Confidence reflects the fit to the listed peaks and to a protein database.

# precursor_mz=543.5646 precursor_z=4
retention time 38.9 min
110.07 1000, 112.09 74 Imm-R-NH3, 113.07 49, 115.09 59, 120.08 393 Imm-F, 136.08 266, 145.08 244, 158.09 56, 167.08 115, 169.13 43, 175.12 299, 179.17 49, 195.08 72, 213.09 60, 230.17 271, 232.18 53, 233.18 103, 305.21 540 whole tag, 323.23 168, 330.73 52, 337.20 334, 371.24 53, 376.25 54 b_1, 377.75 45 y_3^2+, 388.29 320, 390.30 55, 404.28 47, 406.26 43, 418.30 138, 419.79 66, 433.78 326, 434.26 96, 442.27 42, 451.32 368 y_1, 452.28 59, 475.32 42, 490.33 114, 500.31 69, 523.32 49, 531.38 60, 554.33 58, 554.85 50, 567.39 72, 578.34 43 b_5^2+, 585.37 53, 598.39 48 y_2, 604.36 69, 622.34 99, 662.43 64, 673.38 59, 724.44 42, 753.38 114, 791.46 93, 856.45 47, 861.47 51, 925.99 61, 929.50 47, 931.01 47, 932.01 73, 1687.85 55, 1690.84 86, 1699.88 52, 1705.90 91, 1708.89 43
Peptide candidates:
  (tmtpro)-AK(tmtpro)MTDFDRFK(tmtpro), probability 0.90
Mods: a TMTpro tag on the N-terminus, a TMTpro tag on K2 and a TMTpro tag on K10
Chemical formula: C80[13C]21H162N18[15N]6O25S
Precursor error: -4.5 ppm
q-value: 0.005
Protein: Large ribosomal subunit protein eL14 (RPL14, P50914)
Residues: 102-111
Organism: Homo sapiens
Precursor neutral mass: 2170.229 Da
Residues the ladder does not order: K2-D5, F6-D7

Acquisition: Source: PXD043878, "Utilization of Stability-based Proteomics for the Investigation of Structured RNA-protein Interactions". Organism(s): Homo sapiens. Conditions of this sample: strain: LNCaP; material: nuclear lysate. Cleaved with trypsin. Fragmentation was carried out by HCD, with Orbitrap Exploris 480 as the instrument.